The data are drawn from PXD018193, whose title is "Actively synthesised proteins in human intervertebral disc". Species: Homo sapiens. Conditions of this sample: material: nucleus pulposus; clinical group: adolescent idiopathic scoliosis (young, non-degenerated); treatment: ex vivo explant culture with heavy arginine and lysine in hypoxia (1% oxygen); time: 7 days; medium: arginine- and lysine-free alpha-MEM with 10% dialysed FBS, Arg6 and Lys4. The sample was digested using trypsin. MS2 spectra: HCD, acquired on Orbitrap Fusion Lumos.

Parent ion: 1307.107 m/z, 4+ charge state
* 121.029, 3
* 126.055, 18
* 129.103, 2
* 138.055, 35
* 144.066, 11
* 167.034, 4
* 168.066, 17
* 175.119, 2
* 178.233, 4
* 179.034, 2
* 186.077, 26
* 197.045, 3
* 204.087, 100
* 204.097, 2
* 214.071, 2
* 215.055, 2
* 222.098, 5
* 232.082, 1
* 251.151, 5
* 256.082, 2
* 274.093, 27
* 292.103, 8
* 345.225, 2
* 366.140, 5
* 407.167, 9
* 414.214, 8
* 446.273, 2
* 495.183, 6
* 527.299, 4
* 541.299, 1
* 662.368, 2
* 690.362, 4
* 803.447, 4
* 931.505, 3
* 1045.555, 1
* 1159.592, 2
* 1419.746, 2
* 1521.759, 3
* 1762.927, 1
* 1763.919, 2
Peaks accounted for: none made
Interpretation: not identified
Neutral mass: 5224.399 Da